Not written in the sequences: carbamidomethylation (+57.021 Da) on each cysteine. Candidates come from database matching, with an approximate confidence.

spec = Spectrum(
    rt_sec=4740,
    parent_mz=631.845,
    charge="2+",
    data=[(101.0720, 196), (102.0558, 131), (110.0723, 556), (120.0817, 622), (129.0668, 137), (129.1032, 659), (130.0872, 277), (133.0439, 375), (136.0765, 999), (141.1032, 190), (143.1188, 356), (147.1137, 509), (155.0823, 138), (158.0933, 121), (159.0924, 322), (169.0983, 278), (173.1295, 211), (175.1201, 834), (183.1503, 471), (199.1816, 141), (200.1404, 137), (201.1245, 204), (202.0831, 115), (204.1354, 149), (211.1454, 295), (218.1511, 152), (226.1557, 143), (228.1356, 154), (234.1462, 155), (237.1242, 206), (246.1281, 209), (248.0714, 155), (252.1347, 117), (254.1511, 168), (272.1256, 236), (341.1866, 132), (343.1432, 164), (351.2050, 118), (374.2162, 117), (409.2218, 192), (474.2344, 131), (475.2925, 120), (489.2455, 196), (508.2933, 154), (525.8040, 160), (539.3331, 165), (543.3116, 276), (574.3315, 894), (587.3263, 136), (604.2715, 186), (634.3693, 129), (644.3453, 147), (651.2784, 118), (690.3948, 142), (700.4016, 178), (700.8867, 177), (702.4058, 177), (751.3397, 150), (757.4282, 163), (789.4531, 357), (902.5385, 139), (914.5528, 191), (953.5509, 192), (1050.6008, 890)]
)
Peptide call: ISCLSNLTNLK
How sure: 90%
Formula: C53H95N15O18S | Explained intensity: 19% | Bonds covered: 5 of 10 | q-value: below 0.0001 | From protein: Adenylate cyclase (CYR1, A0A1D8PR83) | Location: 509-519 | Species: Candida albicans | Observed mass: 1261.675 Da | Order taken from the database: I1-S2, S5-L7, T8-L10
Interpreted peaks: [(129.1032, "y1-H2O"), (147.1137, "y1"), (133.0439, "Imm-C(cam)"), (789.4531, "y7"), (130.0872, "y1-NH3"), (173.1295, "a2"), (201.1245, "b2"), (343.1432, "b3-H2O"), (902.5385, "y8"), (474.2344, "b4"), (475.2925, "y4")]

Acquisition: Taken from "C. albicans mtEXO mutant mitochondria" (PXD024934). Species of origin: Candida albicans. Sample conditions: material: isolated mitochondria; extract: FASP trypsin digest. Peptides were produced with trypsin as the protease. The spectra come from LTQ Orbitrap Elite, and fragmentation was by HCD.